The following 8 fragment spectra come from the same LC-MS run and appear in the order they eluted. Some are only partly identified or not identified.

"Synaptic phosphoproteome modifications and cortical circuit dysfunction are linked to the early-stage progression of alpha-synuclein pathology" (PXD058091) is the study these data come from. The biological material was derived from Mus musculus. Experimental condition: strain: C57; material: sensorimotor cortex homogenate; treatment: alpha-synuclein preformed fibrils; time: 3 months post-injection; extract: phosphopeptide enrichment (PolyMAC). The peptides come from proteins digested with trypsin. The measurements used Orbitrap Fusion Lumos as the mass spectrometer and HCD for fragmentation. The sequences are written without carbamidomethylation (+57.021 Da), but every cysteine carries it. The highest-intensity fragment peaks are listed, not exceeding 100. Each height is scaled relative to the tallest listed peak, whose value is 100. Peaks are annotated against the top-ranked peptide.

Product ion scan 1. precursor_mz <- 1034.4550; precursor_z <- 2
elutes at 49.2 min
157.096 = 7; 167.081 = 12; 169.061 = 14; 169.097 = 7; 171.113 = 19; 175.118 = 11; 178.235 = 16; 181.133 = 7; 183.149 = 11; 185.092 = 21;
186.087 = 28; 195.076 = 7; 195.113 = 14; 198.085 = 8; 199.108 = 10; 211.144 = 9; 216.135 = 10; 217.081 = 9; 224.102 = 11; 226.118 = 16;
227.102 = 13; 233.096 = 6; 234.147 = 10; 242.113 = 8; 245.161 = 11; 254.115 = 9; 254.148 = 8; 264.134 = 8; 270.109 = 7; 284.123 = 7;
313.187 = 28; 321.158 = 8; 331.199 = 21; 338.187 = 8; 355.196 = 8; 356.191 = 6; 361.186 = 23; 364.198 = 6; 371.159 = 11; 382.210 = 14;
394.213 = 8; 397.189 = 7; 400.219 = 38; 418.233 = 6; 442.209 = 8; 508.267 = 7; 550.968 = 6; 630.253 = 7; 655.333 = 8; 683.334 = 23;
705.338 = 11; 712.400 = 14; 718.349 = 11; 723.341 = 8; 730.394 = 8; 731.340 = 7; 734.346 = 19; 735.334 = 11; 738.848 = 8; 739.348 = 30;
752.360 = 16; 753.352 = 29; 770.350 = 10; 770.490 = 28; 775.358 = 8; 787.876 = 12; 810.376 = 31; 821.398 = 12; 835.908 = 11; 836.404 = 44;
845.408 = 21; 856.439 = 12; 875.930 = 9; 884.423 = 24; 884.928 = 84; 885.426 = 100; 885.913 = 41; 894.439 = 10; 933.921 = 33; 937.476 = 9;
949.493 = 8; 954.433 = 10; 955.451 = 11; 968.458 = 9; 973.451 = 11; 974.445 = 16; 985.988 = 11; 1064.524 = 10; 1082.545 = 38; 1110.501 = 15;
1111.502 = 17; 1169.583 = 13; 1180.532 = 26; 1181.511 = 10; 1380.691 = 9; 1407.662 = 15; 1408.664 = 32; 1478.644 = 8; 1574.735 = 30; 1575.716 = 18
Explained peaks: 175.118 = y1 | 723.341 = y6 | 810.376 = y7 | 1110.501 = y9 | 1407.662 = y12 | 397.189 = b4 | 705.338 = y6-18 | 738.848 = y13-98^2 | 835.908 = y15-98^2 | 884.423 = y16-98^2 | 1111.502 = y9 iso1
Top candidate: AMPPPS(+79.97)PSLHYSTLSCSR [fairly high]
Monoisotopic mass: 2066.8955 Da | Matched intensity: 10% | Cleavages seen: 6 of 17 | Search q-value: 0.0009 | Protein match: Protein shisa-7 (Shisa7, Q8C3Q5) | Protein positions: 299-316 | Species: Mus musculus | Neutral mass: 2066.895 Da

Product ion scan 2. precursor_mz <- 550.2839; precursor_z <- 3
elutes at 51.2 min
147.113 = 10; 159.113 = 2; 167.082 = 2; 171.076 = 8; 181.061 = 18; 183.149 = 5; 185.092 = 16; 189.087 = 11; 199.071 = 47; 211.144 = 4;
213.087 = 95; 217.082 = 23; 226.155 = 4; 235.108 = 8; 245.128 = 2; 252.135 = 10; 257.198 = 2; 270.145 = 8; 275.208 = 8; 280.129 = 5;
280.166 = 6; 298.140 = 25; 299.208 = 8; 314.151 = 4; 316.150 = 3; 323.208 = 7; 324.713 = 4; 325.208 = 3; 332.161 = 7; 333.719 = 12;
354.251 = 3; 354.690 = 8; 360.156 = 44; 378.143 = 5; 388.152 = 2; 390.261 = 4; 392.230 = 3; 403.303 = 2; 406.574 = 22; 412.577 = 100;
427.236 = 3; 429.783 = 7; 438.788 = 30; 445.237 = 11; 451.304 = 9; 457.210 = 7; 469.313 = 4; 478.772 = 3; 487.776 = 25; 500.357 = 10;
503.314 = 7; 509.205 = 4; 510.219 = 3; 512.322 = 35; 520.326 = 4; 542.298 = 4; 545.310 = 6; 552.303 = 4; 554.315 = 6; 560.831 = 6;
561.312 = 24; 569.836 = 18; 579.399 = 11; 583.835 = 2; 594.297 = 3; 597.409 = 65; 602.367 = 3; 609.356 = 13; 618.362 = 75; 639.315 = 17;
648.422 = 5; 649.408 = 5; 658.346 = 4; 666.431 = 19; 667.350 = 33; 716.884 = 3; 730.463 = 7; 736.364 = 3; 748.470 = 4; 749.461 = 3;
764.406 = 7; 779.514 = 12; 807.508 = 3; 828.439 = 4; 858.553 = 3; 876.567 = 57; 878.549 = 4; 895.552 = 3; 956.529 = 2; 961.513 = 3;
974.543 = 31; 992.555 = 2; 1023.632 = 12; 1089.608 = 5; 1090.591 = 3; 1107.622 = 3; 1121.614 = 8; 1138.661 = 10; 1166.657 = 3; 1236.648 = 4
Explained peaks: 147.113 = y1 | 275.208 = y2 | 403.303 = y3 | 500.357 = y4 | 597.409 = y5 | 299.208 = y5^2 | 764.406 = y6 | 974.543 = y8 | 487.776 = y8^2 | 1121.614 = y9 | 561.312 = y9^2 | 1236.648 = y10 | 667.350 = y11^2 | 445.237 = y11^3 | 716.884 = y12^2 | 217.082 = b2 | 316.150 = b3 | 257.198 = y2-18 | 666.431 = y6-98 | 333.719 = y6-98^2 | 779.514 = y7-98 | 390.261 = y7-98^2 | 876.567 = y8-98 | 956.529 = y8-18 | 438.788 = y8-98^2 | 478.772 = y8-18^2 | 1023.632 = y9-98 | 512.322 = y9-98^2 | 552.303 = y9-18^2 | 1138.661 = y10-98 | 569.836 = y10-98^2 | 618.362 = y11-98^2 | 658.346 = y11-18^2 | 199.071 = b2-18 | 298.140 = b3-18 | 510.219 = b5-18 | 189.087 = a2 | 183.149 = internal PL-28 | 185.092 = internal PD-28 | 211.144 = internal PL | 213.087 = internal PD | 226.155 = internal PK | 245.128 = internal FP | 323.208 = internal PPK | 354.251 = internal PKK | 360.156 = internal PDF | 378.143 = internal PLS(+79.97) | 451.304 = internal PPKK | 457.210 = internal PDFP
Top candidate: ESVPDFPLS(+79.97)PPKKK [high]
Monoisotopic mass: 1647.8273 Da | Matched intensity: 69% | Cleavages seen: 11 of 13 | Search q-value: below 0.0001 | Protein match: Stathmin (Stmn1, P54227) | Protein positions: 30-43 | Species: Mus musculus | Neutral mass: 1647.830 Da

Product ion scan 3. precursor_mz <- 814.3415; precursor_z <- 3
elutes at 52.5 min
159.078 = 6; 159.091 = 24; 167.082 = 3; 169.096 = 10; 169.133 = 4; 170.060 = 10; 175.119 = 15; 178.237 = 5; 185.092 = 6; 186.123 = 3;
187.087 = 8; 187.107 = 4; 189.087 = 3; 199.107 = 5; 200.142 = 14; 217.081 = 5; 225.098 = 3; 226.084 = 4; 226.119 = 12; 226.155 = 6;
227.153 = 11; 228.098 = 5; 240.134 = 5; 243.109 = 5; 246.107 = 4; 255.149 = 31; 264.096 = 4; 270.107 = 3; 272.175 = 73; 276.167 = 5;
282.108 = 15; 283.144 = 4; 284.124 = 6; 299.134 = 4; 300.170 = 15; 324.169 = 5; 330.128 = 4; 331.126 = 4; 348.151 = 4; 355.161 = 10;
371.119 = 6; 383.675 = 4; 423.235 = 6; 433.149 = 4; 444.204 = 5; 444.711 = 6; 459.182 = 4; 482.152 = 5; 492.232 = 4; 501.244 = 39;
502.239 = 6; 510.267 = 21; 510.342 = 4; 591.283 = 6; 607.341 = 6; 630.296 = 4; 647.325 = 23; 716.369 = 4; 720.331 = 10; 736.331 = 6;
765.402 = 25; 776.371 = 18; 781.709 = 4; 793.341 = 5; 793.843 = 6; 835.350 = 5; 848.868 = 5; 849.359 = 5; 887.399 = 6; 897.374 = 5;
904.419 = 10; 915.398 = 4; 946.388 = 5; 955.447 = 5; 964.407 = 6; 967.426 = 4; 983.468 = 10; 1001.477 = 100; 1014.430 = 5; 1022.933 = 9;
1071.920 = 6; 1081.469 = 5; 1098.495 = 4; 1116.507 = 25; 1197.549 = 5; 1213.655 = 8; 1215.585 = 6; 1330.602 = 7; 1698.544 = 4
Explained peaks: 175.119 = y1 | 276.167 = y2 | 423.235 = y3 | 510.267 = y4 | 647.325 = y5 | 324.169 = y5^2 | 776.371 = y6 | 904.419 = y7 | 1001.477 = y8 | 501.244 = y8^2 | 1116.507 = y9 | 1215.585 = y10 | 1330.602 = y11 | 300.170 = b2 | 887.399 = y7-17 | 444.204 = y7-17^2 | 983.468 = y8-18 | 492.232 = y8-18^2 | 1098.495 = y9-18 | 793.341 = y14-98^2 | 272.175 = a2 | 189.087 = internal TD-28 | 217.081 = internal TD | 225.098 = internal HS | 226.119 = internal PQ | 243.109 = internal NQ | 330.128 = internal DVD | 331.126 = internal TDN | 355.161 = internal PQE | 459.182 = internal TDNQ | 159.091 = imm(W) | 793.843 = y14-98^2 iso1
Top candidate: WITDNQDS(+79.97)ADVDPQEHSFTR [medium] or WIT(+79.97)DNQDSADVDPQEHSFTR [very low]
The fragments leave the site open.
Protein match: HECT-type E3 ubiquitin transferase (Herc1, E9PZP8) | Protein positions: 1326-1345 | Species: Mus musculus | Neutral mass: 2440.003 Da

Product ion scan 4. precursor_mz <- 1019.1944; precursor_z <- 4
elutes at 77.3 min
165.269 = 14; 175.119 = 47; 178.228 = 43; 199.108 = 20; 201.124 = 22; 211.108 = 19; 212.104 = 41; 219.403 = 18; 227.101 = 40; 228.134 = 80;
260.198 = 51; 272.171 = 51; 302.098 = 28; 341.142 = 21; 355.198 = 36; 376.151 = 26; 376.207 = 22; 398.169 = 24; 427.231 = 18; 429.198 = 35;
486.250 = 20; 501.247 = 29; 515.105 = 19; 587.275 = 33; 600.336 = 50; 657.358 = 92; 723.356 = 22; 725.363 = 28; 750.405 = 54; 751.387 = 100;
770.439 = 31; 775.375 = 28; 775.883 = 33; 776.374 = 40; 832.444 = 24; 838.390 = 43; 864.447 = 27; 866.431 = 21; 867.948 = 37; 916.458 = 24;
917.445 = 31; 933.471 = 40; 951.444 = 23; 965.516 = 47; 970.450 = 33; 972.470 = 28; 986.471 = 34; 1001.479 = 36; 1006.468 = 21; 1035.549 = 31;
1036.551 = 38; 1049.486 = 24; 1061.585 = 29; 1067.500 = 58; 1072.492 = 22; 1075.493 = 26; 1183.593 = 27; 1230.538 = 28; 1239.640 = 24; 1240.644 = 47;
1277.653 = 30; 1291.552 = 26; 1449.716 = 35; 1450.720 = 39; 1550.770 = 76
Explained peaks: 260.198 = y2 | 600.336 = y5 | 657.358 = y6 | 770.439 = y7 | 1061.585 = y9 | 1277.653 = y11 | 1449.716 = y13 | 725.363 = y13^2 | 1550.770 = y14 | 775.883 = y14^2 | 832.444 = y15^2 | 867.948 = y16^2 | 486.250 = y4-17 | 916.458 = y17-18^2 | 212.104 = b3-98 | 1067.500 = b11-98 | 302.098 = internal DGE | 341.142 = internal PQD | 355.198 = internal PEK | 398.169 = internal GPQD | 429.198 = internal EDAI | 1450.720 = y13 iso1
Top candidate: AS(+79.97)APEKLSDGEYIS(+79.97)DGEEGEDAITGDTDKYLGPQDLK [very low] or ASAPEKLS(+79.97)DGEYIS(+79.97)DGEEGEDAITGDTDKYLGPQDLK [very low] or AS(+79.97)APEKLSDGEY(+79.97)ISDGEEGEDAITGDTDKYLGPQDLK [very low] or ASAPEKLS(+79.97)DGEY(+79.97)ISDGEEGEDAITGDTDKYLGPQDLK [very low]
The fragments leave the site open.
Protein match: 480-kDa ankyrinG (Ank3, W6PPR4) | Protein positions: 854-890 | Species: Mus musculus | Neutral mass: 4072.748 Da

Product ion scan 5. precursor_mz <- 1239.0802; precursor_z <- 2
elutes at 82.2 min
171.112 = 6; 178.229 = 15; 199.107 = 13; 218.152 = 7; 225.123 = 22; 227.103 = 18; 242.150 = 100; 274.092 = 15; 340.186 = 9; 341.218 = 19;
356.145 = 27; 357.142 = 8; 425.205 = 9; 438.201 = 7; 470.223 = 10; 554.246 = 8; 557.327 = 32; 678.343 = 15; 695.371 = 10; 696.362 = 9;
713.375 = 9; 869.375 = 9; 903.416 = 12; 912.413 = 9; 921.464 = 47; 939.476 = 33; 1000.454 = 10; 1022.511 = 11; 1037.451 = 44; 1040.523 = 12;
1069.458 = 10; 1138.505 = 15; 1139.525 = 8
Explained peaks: 218.152 = y2 | 557.327 = y5 | 1037.451 = y9 | 1138.505 = y10 | 242.150 = b2 | 341.218 = b3 | 713.375 = y7-98 | 939.476 = y9-98 | 1040.523 = y10-98 | 225.123 = b2-17 | 171.112 = internal PT-28 | 199.107 = internal PT | 227.103 = internal PE | 340.186 = internal PEL | 356.145 = internal PEE | 425.205 = internal PTPE | 554.246 = internal PTPEE
Top candidate: LQVPTPEEMSNLTPESS(+79.97)PELAK [medium] or LQVPTPEEMSNLTPES(+79.97)SPELAK [very low]
The fragments leave the site open.
Protein match: Serine/threonine-protein kinase BRSK2 (Brsk2, Q69Z98) | Protein positions: 498-519 | Species: Mus musculus | Neutral mass: 2476.146 Da

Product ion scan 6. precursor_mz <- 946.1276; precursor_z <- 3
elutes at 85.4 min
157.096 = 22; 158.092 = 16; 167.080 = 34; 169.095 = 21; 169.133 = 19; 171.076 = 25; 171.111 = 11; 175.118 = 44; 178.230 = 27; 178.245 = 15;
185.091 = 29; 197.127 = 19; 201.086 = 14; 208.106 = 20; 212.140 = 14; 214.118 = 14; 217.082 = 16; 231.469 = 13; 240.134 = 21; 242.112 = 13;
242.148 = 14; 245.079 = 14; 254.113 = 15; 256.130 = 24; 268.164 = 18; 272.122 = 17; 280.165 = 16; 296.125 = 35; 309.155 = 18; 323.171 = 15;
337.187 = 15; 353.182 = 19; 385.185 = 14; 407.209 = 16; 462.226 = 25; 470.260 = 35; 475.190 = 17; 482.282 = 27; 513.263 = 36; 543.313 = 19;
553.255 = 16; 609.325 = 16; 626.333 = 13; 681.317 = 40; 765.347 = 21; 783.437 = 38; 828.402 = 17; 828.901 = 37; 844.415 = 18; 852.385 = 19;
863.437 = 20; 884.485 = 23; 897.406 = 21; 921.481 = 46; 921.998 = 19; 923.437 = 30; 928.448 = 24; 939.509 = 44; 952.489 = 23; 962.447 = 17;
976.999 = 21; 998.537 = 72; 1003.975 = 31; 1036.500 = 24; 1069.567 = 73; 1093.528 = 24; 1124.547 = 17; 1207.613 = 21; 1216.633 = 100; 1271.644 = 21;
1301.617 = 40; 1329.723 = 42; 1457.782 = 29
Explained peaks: 175.118 = y1 | 482.282 = y4 | 783.437 = y7 | 884.485 = y8 | 998.537 = y9 | 1069.567 = y10 | 1216.633 = y11 | 1329.723 = y12 | 1457.782 = y13 | 921.481 = y17^2 | 217.082 = b2 | 158.092 = y1-17 | 976.999 = y18-17^2 | 1301.617 = y24-18^2 | 296.125 = b3-18 | 897.406 = b9-98 | 254.113 = internal SPS-18 | 272.122 = internal SPS | 513.263 = internal PSSIQ
Top candidate: ESPSEGS(+79.97)LQPSSIQIFANTSTLHGIR [very low] or ESPS(+79.97)EGSLQPSSIQIFANTSTLHGIR [very low] or ES(+79.97)PSEGSLQPSSIQIFANTSTLHGIR [very low]
The fragments leave the site open.
Protein match: Acid-sensing ion channel 2 (Asic2, Q925H0) | Protein positions: 5-30 | Species: Mus musculus | Neutral mass: 2835.361 Da

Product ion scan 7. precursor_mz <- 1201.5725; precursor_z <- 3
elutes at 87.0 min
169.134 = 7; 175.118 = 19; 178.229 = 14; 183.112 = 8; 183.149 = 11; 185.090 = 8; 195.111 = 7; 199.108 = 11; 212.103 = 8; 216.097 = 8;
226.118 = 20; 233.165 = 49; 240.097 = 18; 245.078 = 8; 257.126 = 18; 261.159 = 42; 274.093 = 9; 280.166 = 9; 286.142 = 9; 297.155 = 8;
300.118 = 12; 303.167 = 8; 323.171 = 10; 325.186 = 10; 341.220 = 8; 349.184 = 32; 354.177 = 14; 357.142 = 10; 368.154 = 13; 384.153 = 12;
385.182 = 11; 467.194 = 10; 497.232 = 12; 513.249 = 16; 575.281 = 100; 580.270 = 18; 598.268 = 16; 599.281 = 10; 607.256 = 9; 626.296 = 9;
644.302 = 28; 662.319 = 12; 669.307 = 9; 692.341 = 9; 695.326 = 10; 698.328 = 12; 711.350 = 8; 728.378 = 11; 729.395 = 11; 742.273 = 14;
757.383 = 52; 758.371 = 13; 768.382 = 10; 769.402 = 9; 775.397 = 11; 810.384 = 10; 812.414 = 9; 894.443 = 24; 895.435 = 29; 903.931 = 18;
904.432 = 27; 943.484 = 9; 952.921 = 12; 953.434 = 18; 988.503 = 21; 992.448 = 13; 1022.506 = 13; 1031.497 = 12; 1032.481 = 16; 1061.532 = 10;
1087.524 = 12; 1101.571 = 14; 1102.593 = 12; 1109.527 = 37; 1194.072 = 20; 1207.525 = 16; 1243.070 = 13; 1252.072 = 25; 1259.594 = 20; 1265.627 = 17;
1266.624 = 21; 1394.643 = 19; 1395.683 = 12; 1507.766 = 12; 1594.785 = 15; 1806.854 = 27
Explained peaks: 175.118 = y1 | 349.184 = y3 | 575.281 = y5 | 742.273 = y6 | 1207.525 = y10 | 952.921 = y17^2 | 261.159 = b2 | 775.397 = b7 | 988.503 = b9 | 644.302 = y6-98 | 894.443 = y8-98 | 1022.506 = y9-98 | 1109.527 = y10-98 | 1265.627 = y12-98 | 1394.643 = y13-98 | 1507.766 = y14-98 | 1594.785 = y15-98 | 1806.854 = y17-98 | 903.931 = y17-98^2 | 1031.497 = y20-98^2 | 1243.070 = y24-17^2 | 757.383 = b7-18 | 758.371 = b7-17 | 233.165 = a2 | 199.108 = internal PT | 212.103 = internal GPG | 216.097 = internal SQ | 286.142 = internal LGD | 300.118 = internal PDS | 325.186 = internal NLP | 497.232 = internal PTSGPG | 904.432 = y17-98^2 iso1 | 1266.624 = y12-98 iso1
Top candidate: LFLGDQTVNLPTSGPGTPDSIEGVSQHLS(+79.97)PESSR [fairly high]
Monoisotopic mass: 3601.6938 Da | Matched intensity: 53% | Cleavages seen: 9 of 33 | Protein match: Bridge-like lipid transfer protein family member 1 (Bltp1, A2AAE1) | Protein positions: 4280-4313 | Species: Mus musculus | Neutral mass: 3601.696 Da

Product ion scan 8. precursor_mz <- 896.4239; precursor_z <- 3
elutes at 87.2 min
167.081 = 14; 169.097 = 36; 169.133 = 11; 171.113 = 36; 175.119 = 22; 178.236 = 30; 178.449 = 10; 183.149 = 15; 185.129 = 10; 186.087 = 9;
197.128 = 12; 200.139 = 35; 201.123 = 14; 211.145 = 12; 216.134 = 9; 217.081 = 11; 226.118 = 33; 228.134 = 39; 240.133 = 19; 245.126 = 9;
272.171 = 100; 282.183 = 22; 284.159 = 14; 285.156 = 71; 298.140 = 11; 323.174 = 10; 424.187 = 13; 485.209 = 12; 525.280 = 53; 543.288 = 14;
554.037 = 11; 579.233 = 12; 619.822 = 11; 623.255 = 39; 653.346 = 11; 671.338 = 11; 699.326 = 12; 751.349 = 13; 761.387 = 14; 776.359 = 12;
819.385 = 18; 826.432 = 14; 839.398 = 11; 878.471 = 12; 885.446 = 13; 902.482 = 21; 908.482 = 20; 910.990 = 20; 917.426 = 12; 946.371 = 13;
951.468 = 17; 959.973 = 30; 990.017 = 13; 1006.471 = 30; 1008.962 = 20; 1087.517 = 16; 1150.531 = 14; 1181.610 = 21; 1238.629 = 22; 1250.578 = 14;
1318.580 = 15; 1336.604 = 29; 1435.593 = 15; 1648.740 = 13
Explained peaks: 175.119 = y1 | 272.171 = y2 | 623.255 = y5 | 751.349 = y6 | 1006.471 = y9 | 1008.962 = y19^2 | 171.113 = b2 | 285.156 = b3 | 671.338 = b7 | 525.280 = y5-98 | 1336.604 = y13-98 | 819.385 = y16-98^2 | 959.973 = y19-98^2 | 169.097 = internal PA | 185.129 = internal AL | 200.139 = internal LN-28 | 201.123 = internal LS | 216.134 = internal SK | 228.134 = internal LN | 282.183 = internal PAL
Top candidate: GLNLDGTPALSTLGGFS(+79.97)PASKPSS(+79.97)PR [medium] or GLNLDGTPALSTLGGFS(+79.97)PASKPS(+79.97)SPR [very low]
The fragments leave the site open.
Protein match: Cyclin-L1 (Ccnl1, Q52KE7) | Protein positions: 325-350 | Species: Mus musculus | Neutral mass: 2686.250 Da